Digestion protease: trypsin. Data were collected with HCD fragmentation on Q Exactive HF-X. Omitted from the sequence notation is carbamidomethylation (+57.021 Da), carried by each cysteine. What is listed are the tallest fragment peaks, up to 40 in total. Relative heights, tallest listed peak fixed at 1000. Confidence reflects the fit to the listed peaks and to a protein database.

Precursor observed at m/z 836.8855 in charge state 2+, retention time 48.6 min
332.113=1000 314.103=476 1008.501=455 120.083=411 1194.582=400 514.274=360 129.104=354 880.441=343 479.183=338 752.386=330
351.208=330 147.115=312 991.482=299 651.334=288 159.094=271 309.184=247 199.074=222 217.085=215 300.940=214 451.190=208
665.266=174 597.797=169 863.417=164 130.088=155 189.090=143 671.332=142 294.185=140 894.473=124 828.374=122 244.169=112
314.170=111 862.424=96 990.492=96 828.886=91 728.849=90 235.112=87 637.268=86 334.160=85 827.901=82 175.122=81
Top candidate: DTDFWQQTHYGFK (99%)
Modifications: none
Formula: C78H101N19O23
Cleavages seen: 11 of 12
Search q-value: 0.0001
Stretches of unproven order: D1-T2
Ions assigned:
| m/z | ion |
|---|---|
| 147.115 | y(1)+ |
| 294.185 | y(2)+ |
| 351.208 | y(3)+ |
| 514.274 | y(4)+ |
| 651.334 | y(5)+ |
| 752.386 | y(6)+ |
| 880.441 | y(7)+ |
| 1008.501 | y(8)+ |
| 1194.582 | y(9)+ |
| 597.797 | y(9)++ |
| 671.332 | y(10)++ |
| 728.849 | y(11)++ |
| 217.085 | b(2)+ |
| 332.113 | b(3)+ |
| 479.183 | b(4)+ |
| 665.266 | b(5)+ |
| 129.104 | y(1)-H2O+ |
| 130.088 | y(1)-NH3+ |
| 863.417 | y(7)-NH3+ |
| 990.492 | y(8)-H2O+ |
| 991.482 | y(8)-NH3+ |
| 199.074 | b(2)-H2O+ |
| 314.103 | b(3)-H2O+ |
| 189.090 | a(2)+ |
| 451.190 | a(4)+ |
| 637.268 | a(5)+ |
| 828.374 | p-NH3++ |
| 334.160 | internal FW |
| 120.083 | Imm-F |
| 159.094 | Imm-W |